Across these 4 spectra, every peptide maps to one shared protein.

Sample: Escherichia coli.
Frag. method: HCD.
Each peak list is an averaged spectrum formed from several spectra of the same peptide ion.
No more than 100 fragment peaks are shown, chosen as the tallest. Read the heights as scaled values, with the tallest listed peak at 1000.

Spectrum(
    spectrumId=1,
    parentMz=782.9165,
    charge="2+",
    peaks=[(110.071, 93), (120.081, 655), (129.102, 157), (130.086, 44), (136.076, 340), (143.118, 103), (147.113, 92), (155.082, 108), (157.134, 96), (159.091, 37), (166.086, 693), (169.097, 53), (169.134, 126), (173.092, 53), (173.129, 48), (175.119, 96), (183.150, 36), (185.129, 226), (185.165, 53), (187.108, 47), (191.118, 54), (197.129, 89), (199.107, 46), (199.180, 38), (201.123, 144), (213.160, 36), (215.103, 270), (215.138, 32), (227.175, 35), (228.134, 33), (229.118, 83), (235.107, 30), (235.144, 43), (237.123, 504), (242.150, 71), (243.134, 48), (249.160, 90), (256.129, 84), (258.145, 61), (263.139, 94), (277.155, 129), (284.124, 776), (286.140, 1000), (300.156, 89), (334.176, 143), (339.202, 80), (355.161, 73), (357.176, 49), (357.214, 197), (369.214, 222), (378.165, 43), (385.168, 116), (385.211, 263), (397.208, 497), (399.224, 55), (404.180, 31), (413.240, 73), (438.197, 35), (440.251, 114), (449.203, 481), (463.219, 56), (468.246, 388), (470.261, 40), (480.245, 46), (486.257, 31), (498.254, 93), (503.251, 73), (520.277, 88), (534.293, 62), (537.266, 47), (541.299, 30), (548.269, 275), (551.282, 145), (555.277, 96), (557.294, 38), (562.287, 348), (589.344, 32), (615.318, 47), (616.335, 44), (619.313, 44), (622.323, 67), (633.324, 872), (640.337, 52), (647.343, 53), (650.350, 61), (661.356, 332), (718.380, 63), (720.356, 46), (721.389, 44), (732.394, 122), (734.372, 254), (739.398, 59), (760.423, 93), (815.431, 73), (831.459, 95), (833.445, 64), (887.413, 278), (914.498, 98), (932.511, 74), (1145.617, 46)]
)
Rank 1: VDAVYIVATPGEIAF
P(correct): 0.99
Assigned peaks:
- F immonium, 120.081
- Y immonium, 136.076
- internal PG, 155.082
- internal IA-CO, 157.134
- y1, 166.086
- internal AT, 173.092
- internal IA, 185.129
- internal IV-CO, 185.165
- a2, 187.108
- internal TP, 199.107
- internal IV, 213.160
- b2, 215.103
- internal EI-CO, 215.138
- internal VY-CO, 235.144
- y2, 237.123
- internal EI, 243.134
- internal YI-CO, 249.160
- internal TPG, 256.129
- a3, 258.145
- internal VY, 263.139
- internal YI, 277.155
- internal PGE, 284.124
- b3, 286.140
- internal GEI, 300.156
- internal AVY, 334.176
- a4, 357.214
- internal VATP, 369.214
- internal TPGE, 385.168
- b4, 385.211
- internal PGEI, 397.208
- internal DAVY, 449.203
- internal PGEIA, 468.246
- a5, 520.277
- b5, 548.269
- y6-H2O, 615.318
- y6, 633.324
- b6, 661.356
- y7, 734.372
- b7, 760.423
- b8, 831.459
- b9-H2O, 914.498
- b9, 932.511

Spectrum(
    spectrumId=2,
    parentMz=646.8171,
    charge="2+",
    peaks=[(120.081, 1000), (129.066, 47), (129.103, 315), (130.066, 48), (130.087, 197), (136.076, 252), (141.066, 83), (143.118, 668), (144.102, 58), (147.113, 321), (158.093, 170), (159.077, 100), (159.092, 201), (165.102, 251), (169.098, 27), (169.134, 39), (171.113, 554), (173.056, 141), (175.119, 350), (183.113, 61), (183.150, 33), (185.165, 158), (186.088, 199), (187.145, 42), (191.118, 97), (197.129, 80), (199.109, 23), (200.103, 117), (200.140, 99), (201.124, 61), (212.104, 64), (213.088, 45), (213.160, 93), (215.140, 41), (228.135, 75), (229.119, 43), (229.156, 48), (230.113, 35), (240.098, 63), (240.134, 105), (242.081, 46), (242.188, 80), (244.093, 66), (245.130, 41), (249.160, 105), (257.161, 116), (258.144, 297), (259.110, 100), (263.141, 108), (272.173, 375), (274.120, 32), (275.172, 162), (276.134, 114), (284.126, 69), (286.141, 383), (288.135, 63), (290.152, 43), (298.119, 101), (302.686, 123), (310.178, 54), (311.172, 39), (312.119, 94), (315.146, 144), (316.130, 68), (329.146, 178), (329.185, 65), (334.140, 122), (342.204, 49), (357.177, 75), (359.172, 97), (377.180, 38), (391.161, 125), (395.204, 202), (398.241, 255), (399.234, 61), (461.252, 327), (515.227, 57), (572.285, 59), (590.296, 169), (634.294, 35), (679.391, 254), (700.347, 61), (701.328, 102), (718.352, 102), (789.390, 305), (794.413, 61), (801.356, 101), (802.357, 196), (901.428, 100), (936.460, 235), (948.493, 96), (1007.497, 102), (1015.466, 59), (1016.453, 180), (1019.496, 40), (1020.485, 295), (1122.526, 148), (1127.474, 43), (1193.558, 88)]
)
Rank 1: VAN[+0.9840]AFAQEWQK
P(correct): 0.99
Assigned peaks:
- F immonium, 120.081
- y1-H2O, 129.103
- y1-NH3, 130.087
- a2, 143.118
- y1, 147.113
- W immonium, 159.092
- b2, 171.113
- internal AQ, 200.103
- y2-H2O, 257.161
- a3, 258.144
- y2, 275.172
- b3, 286.141
- internal EW-CO, 288.135
- internal AFA, 290.152
- internal EW-H2O, 298.119
- internal WQ, 315.146
- internal EW, 316.130
- internal AQE, 329.146
- a4, 329.185
- internal N[+0.9840]AF, 334.140
- b4, 357.177
- y3, 461.252
- internal AQEW, 515.227
- y4-H2O, 572.285
- y4, 590.296
- y5-H2O, 700.347
- y5-NH3, 701.328
- y5, 718.352
- y6, 789.390
- y7, 936.460
- y8, 1007.497
- y9, 1122.526
- y10, 1193.558

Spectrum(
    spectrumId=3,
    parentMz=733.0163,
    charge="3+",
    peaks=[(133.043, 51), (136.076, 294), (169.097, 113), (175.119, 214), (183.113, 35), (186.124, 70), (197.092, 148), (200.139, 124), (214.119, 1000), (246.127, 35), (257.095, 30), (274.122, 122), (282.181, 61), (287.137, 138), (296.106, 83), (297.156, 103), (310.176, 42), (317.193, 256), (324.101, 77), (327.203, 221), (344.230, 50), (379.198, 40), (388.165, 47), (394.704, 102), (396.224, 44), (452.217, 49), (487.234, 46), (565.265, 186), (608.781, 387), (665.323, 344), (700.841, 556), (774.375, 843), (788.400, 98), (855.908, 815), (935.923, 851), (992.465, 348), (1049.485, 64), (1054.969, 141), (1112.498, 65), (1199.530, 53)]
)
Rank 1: VNIC[+57.0215]YFALSPEDEARDAAR
P(correct): 0.99
Assigned peaks:
- C(cam) immonium, 133.043
- Y immonium, 136.076
- y1, 175.119
- a2, 186.124
- b2-NH3, 197.092
- b2, 214.119
- internal IC[+57.0215]-CO, 246.127
- internal IC[+57.0215], 274.122
- internal C[+57.0215]Y-CO, 296.106
- b3-NH3, 310.176
- y3, 317.193
- internal C[+57.0215]Y, 324.101
- b3, 327.203
- internal NIC[+57.0215], 388.165
- y7^2, 394.704
- y8^2, 452.217
- b4, 487.234
- y10^2, 565.265
- y11^2, 608.781
- y12^2, 665.323
- y13^2, 700.841
- y14^2, 774.375
- y7, 788.400
- y15^2, 855.908
- y16^2, 935.923
- y17^2, 992.465
- y18^2, 1049.485
- y10-NH3, 1112.498
- y11-NH3, 1199.530

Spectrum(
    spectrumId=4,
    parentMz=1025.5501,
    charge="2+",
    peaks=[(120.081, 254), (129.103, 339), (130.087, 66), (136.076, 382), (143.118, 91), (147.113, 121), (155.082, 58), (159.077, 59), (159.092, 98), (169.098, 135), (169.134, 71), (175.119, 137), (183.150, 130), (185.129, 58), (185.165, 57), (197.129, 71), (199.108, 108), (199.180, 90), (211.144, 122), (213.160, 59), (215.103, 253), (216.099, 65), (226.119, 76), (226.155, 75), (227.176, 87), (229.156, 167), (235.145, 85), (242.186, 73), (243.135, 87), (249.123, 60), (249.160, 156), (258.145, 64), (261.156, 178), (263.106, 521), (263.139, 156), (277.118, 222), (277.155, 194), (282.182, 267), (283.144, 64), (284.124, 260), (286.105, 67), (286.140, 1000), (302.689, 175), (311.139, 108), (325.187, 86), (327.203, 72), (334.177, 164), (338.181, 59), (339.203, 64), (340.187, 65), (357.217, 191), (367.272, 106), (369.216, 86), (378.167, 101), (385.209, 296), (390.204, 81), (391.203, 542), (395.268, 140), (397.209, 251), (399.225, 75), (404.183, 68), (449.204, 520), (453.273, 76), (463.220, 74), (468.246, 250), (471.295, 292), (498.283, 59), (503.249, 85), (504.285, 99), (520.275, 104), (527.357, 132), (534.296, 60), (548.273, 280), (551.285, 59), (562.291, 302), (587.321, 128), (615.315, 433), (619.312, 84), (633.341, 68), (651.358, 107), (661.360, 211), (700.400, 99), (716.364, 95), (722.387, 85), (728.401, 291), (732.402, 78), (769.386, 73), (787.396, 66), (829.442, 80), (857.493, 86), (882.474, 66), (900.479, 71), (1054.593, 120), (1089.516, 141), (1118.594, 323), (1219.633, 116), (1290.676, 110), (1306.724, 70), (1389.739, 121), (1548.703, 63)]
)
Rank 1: VDAVYIVATPGEIAFIKPM[+15.9949]
P(correct): 0.98
Assigned peaks:
- F immonium, 120.081
- Y immonium, 136.076
- y2-CH4SO, 199.108
- b2, 215.103
- a3, 258.145
- y2, 263.106
- internal PGE, 284.124
- b3, 286.140
- y3-CH4SO, 327.203
- internal AVY, 334.177
- a4, 357.217
- internal VATP, 369.216
- b4, 385.209
- y3, 391.203
- internal PGEI, 397.209
- internal DAVY, 449.204
- internal PGEIA, 468.246
- y4, 504.285
- a5, 520.275
- b5, 548.273
- y10-NH3^2, 551.285
- internal PGEIAF, 615.315
- y5, 651.358
- b6, 661.360
- y6, 722.387
- y10-CH4SO, 1054.593
- y10, 1118.594
- y11, 1219.633
- y12, 1290.676
- y13, 1389.739

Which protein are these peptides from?
Penicillin-binding protein activator LpoA (lpoA, P45464).

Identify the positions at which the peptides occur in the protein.
VNICYFALSPEDEARDAAR (417-435), VANAFAQEWQK (458-468), VDAVYIVATPGEIAF (535-549), VDAVYIVATPGEIAFIKPM (535-553).

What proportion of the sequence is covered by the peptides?
Of 678 residues, they cover 49 (7%).